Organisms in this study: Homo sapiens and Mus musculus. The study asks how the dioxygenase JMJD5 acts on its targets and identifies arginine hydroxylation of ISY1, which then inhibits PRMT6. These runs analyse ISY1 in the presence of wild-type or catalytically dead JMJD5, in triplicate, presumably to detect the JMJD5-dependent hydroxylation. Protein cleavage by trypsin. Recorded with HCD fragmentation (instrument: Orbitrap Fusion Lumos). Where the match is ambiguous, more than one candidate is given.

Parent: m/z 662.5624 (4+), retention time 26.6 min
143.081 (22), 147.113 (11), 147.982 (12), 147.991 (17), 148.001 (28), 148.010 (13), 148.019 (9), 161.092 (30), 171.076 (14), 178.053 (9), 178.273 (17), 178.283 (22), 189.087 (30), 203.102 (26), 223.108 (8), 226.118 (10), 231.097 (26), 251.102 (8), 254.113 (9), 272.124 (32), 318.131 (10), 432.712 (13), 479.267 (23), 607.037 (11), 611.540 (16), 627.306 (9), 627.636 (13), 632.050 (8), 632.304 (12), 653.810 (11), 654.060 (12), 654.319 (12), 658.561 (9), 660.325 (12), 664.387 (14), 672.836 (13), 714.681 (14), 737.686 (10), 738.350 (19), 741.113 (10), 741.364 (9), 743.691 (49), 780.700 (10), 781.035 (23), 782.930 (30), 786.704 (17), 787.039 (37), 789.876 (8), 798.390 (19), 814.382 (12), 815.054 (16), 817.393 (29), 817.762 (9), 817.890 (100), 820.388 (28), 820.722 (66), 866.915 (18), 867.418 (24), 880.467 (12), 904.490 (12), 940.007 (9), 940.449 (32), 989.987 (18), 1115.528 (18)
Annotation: y1+ +K (147.113), y7++ (479.267), y11++ (672.836), y12++ +H (741.364), y13++ +N (798.390), y14++ +H (866.915), y15++ +F (940.449), y15+++ (627.306), y16++ +V (989.987), y16+++ (660.325), y17+++ +Y (714.681), y18+++ +S (743.691), y19+++ +E (786.704), y20+++ +T (820.388), b2+ +ST (189.087), y13-NH3++ (789.876), b2-H2O+ (171.076), b3-H2O+ (272.124), a2+ (161.092), internal TES (318.131), y15+++ isotope (627.636), y19+++ isotope (787.039), y20+++ isotope (820.722), y14++ isotope (867.418)
Best hit: STTESYVFHNHSNADFHRIQEK
How sure: near certain, 99%
Calculated mass: 2646.2211 Da; Matched intensity: 44%; Bonds covered: 12 of 21; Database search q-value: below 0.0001; Stretches of unproven order: S1-T2, S12-D15, F16-E21